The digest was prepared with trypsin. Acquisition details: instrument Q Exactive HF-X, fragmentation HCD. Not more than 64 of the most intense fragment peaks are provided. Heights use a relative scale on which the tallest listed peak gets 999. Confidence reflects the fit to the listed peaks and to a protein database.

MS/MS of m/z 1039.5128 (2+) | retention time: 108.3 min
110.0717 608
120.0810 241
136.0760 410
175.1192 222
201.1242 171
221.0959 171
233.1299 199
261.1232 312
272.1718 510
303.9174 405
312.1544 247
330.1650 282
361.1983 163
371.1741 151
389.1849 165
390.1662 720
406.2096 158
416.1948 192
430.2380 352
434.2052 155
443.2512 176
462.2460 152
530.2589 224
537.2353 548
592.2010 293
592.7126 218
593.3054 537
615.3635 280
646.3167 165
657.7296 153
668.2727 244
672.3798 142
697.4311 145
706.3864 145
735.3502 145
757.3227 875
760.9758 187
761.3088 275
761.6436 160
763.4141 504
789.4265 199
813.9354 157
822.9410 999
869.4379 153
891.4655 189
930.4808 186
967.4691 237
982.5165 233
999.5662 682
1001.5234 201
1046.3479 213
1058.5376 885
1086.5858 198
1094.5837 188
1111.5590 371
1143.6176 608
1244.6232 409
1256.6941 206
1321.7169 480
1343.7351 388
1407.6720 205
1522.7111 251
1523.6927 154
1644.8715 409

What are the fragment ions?
y1 +R 175.1192 | y2 +W 361.1983 | y3 +T 462.2460 | y5 +PL 672.3798 | y8 +NSG 930.4808 | y9 +A 1001.5234 | y10 +G 1058.5376 | y11 +W 1244.6232 | y12 +Y 1407.6720 | y13 +D 1522.7111 | b2 +VT 201.1242 | b3 +E 330.1650 | b4 +I 443.2512 | b3-H2O 312.1544 | immonium Y 136.0760

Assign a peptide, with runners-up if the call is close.
VTEILDYWGANSGPLTWR (prob. 90%)
Probably mixed in: TFGGAPGFSLGSPLSSPVFPR [z=2] - y2 272.1718 | b5 434.2052 | y5 615.3635 | b8 735.3502 | y7 789.4265 | y9 999.5662 | y11 1143.6176 | y12 1256.6941 | y13 1343.7351 | y16 1644.8715